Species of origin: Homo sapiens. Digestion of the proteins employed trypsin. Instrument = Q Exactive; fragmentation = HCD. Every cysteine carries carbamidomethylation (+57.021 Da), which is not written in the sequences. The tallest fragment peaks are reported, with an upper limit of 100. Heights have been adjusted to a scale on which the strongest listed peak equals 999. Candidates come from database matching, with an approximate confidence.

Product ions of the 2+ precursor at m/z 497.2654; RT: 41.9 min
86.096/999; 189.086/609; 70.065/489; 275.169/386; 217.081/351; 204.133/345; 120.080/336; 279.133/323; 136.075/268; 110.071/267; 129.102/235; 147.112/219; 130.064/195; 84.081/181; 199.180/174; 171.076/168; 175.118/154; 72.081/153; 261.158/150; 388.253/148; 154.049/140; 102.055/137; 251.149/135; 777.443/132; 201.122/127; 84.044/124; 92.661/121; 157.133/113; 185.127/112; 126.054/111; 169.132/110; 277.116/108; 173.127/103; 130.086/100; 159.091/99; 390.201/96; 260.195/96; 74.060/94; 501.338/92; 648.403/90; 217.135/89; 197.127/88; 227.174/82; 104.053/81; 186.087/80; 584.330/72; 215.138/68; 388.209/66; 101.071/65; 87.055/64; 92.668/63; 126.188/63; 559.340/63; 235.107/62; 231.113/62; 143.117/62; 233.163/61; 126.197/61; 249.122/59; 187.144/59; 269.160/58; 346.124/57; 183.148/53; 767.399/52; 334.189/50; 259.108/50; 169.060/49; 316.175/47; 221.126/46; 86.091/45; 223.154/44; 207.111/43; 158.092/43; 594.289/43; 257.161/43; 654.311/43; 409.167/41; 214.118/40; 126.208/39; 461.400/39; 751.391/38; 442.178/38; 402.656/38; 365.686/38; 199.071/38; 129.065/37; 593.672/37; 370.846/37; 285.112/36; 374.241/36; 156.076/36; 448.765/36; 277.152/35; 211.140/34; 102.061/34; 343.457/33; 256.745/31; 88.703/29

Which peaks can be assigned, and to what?
147.112 [y1]; 204.133 [y2]; 275.169 [y3]; 388.253 [y4]; 501.338 [y5]; 648.403 [y6]; 777.443 [y7]; 217.081 [b2]; 346.124 [b3]; 129.102 [y1-H2O]; 130.086 [y1-NH3]; 257.161 [y3-H2O]; 199.071 [b2-H2O]; 189.086 [a2]; 374.241 [internal FLI]; 390.201 [internal EFL]; 84.044 [imm E-H2O]; 84.081 [imm K-NH3]; 86.096 [imm L/I]; 102.055 [imm E]; 120.080 [imm F]

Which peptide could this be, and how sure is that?
1. SEEFLIAGK	almost certain, 99%

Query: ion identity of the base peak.
That peak, m/z 86.096, is imm L/I: the immonium ion of leucine or isoleucine.

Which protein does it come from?
Metalloproteinase inhibitor 1 (TIMP1, P01033), residues 103 to 111.

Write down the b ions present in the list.
b2 and b3.